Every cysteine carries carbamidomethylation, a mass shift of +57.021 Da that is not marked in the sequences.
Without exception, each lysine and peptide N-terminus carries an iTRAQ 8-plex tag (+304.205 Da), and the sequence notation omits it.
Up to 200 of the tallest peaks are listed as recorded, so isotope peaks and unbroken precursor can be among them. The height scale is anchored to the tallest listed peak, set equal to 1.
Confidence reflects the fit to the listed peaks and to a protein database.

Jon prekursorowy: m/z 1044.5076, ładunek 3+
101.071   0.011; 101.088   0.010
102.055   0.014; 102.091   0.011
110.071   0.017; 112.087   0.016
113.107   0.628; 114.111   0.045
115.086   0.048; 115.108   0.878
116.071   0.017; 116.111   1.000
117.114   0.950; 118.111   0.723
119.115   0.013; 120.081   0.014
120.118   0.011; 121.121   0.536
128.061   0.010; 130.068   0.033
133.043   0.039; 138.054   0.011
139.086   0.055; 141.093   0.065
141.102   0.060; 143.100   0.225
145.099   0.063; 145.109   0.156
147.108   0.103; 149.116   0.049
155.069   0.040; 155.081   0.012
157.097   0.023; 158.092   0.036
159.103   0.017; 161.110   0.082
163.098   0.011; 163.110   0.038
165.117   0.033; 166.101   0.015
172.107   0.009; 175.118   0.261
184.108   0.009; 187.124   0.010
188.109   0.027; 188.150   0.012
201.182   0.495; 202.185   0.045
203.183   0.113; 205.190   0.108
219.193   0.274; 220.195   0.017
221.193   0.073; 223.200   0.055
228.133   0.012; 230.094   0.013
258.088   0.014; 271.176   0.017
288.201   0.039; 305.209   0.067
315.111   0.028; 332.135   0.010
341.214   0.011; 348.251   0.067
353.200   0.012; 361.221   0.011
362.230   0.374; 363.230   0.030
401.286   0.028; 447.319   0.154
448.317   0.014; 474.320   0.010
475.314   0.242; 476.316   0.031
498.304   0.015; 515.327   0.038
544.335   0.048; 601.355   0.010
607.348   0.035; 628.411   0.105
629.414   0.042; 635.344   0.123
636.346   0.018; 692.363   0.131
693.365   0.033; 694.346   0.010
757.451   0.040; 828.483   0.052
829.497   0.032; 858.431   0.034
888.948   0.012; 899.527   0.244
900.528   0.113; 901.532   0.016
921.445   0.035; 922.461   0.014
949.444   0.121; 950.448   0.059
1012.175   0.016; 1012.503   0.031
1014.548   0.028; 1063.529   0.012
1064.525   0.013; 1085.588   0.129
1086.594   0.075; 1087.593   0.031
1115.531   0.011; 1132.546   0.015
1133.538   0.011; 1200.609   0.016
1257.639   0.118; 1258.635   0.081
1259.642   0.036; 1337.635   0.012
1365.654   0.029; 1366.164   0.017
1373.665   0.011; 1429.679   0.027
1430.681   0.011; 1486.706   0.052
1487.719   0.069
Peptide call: GICGPCPS[+79.9663]KGGDGDADAAELNLLR (0.99)
Theoretical neutral mass: 3130.5038 Da | Explained intensity: 73% | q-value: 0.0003 | Observed mass: 3130.501 Da | Residues the ladder does not order: P5-C6, P7-K9, G11-D12
Assignments: imm(E) = 102.06, imm(R-17) = 112.09, reporter = 113.11, reporter = 114.11, reporter = 115.11, reporter = 116.11, reporter = 117.11, reporter = 118.11, reporter = 119.12, reporter = 120.12, reporter = 121.12, imm(C(cam)) = 133.04, internal GP = 155.08, y1-17 = 158.09, y1 = 175.12, internal LN = 228.13, internal PC-28 = 230.09, internal PC = 258.09, y2-17 = 271.18, y2 = 288.20, whole tag = 305.21, internal CGP = 315.11, internal LNL = 341.21, b1 = 362.23, b1 isotope = 363.23, y3 = 401.29, a2 = 447.32, b2 = 475.31, b2 isotope = 476.32, y4-17 = 498.30, y4 = 515.33, a3 = 607.35, y5 = 628.41, y5 isotope = 629.41, b3 = 635.34, b3 isotope = 636.35, b4 = 692.36, b4 isotope = 693.37, y6 = 757.45, y7 = 828.48, b12-98(2+) = 888.95, y8 = 899.53, y8 isotope = 900.53, y8 2nd isotope = 901.53, b6 = 949.44, b6 isotope = 950.45, y9 = 1014.55, y10 = 1085.59, y10 isotope = 1086.59, y10 2nd isotope = 1087.59, b8-98 = 1115.53, y11 = 1200.61, y12 = 1257.64, y12 isotope = 1258.64, y12 2nd isotope = 1259.64, b22-98(2+) = 1373.67, y14 = 1429.68, y14 isotope = 1430.68, y15 = 1486.71, y15 isotope = 1487.72

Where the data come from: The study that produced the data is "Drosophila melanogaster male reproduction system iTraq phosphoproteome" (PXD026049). Sample species: Drosophila melanogaster. The sample was digested using trypsin. Note that the data were acquired on Q Exactive HF with HCD fragmentation.